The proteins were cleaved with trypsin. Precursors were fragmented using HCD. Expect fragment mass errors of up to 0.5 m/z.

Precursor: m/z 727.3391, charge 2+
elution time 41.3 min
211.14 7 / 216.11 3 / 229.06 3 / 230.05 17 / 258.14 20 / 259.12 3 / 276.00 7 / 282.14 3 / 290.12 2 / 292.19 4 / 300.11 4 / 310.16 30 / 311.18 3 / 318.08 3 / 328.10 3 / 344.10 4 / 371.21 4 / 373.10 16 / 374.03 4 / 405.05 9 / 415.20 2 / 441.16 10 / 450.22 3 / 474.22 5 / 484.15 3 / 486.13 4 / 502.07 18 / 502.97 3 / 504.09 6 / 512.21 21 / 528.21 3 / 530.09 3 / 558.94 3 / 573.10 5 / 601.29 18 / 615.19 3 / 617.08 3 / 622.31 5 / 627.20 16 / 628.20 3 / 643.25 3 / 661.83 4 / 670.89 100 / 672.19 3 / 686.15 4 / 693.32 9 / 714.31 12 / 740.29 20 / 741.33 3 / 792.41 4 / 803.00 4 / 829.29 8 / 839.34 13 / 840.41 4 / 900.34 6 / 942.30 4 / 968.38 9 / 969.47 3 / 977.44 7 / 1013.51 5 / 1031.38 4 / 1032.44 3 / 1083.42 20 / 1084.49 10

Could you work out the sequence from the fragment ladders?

At charge 2+, a precursor m/z of 727.3391 gives a neutral mass of 1452.664 Da.

y series, read from the C-terminus, starting from water plus a proton (19.018):
y2 310.16: +291.14 = a gap consistent with C(+57.02) + M, or K/Q + Y
y3 441.16: +131.00 = M
y4 512.21: +71.05 = A
y5 627.20: +114.99 = D
y6 740.29: +113.09 = L/I
y7 839.34: +99.05 = V
y8 968.38: +129.04 = E
y9 1083.42: +115.04 = D
The whole peptide (MH+) lies 370.25 above the last y ion, matching an open gap

The b-ion series, read from the N-terminus, with a start of 1.007 (one proton):
b2 211.14: +210.13 = a gap consistent with L/I + P
b3 371.21: +160.07 = C(+57.02)
b4 486.13: +114.92 = D
b5 615.19: +129.06 = E
b6 714.31: +99.12 = V
b8 942.30: +227.99 = a gap consistent with D + L/I, or E + V, or M + P, or N + N
b9 1013.51: +71.21 = A
Step from the last b ion to MH+ less water: 422.15 = an open gap

Result: (210.13 Da)C[Carbamidomethyl]DEVLDAM(291.14 Da), incomplete where a mass is shown. Mass does not tell L from I, so L stands for either.

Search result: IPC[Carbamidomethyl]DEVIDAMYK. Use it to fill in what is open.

The gap of 210.13 is IP, calculated 210.137.
The gap of 291.14 is YK, calculated 291.158.
Whole peptide: calculated 1452.663 Da, measured 1452.664.

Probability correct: 99%
Identified fragments: 310.16: y2, 441.16: y3, 512.21: y4, 627.20: y5, 740.29: y6, 839.34: y7, 968.38: y8, 1083.42: y9, 622.31: y10^2+, 670.89: y11^2+, 211.14: b2, 371.21: b3, 486.13: b4, 615.19: b5, 714.31: b6, 942.30: b8, 1013.51: b9, 292.19: y2-18, 628.20: y5 isotope, 741.33: y6 isotope, 840.41: y7 isotope, 969.47: y8 isotope, 1084.49: y9 isotope